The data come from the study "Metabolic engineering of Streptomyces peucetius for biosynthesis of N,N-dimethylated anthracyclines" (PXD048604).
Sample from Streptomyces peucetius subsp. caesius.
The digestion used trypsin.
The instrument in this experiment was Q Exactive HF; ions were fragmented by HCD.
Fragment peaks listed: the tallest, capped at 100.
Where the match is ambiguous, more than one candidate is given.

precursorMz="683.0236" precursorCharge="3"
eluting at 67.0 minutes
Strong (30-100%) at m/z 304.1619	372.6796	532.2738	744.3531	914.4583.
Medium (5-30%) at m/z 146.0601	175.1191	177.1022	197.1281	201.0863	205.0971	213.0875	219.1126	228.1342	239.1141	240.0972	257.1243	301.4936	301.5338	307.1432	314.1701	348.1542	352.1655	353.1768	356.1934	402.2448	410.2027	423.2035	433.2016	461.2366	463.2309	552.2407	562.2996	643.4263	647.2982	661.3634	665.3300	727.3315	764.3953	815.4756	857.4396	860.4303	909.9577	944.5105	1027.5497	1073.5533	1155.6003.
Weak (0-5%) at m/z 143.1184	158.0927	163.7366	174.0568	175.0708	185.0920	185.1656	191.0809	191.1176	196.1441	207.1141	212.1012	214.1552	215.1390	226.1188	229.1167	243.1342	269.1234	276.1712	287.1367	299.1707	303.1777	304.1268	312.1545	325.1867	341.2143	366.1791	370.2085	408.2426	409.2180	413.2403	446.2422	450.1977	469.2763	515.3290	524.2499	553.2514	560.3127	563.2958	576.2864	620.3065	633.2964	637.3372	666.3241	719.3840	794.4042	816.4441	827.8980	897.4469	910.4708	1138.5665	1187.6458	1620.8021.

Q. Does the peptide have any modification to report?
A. The answer is no.

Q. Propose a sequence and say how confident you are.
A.
* GFFAELVQQIGLPDVEER	99%

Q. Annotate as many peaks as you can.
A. 158.09 (y1-NH3) | 175.12 (y1) | 177.10 (a2) | 185.09 (int. PD-CO) | 191.12 (int. FA-CO) | 201.09 (int. AE) | 205.10 (b2) | 213.09 (int. PD) | 215.14 (int. EL-CO) | 219.11 (int. FA) | 228.13 (int. VQ) | 229.12 (int. VE) | 243.13 (int. EL) | 257.12 (int. QQ) | 287.14 (y2-NH3) | 299.17 (int. QIG) | 304.16 (y2) | 312.15 (int. PDV) | 314.17 (int. AEL) | 348.15 (int. FAE) | 352.17 (b3) | 356.19 (int. VQQ) | 366.18 (int. FFA) | 370.21 (int. QQI) | 372.68 (y6++) | 413.24 (int. AELV) | 423.20 (b4) | 433.20 (y3) | 461.24 (int. FAEL) | 469.28 (int. LVQQ) | 524.25 (a5) | 532.27 (y4) | 552.24 (b5) | 637.34 (a6) | 647.30 (y5) | 665.33 (b6) | 727.33 (y6-NH3) | 744.35 (y6) | 764.40 (b7) | 857.44 (y7) | 914.46 (y8) | 1027.55 (y9) | 1138.57 (y10-NH3) | 1155.60 (y10)
Probably co-isolated: DSFPDLHVVVEDWIEEGDKIVQR, charge 4, m/z 682.09; its peaks: 303.18 (y2) | 402.24 (y3) | 515.33 (y4) | 643.43 (y5) | 815.48 (y7) | 944.51 (y8) | 1073.55 (y9)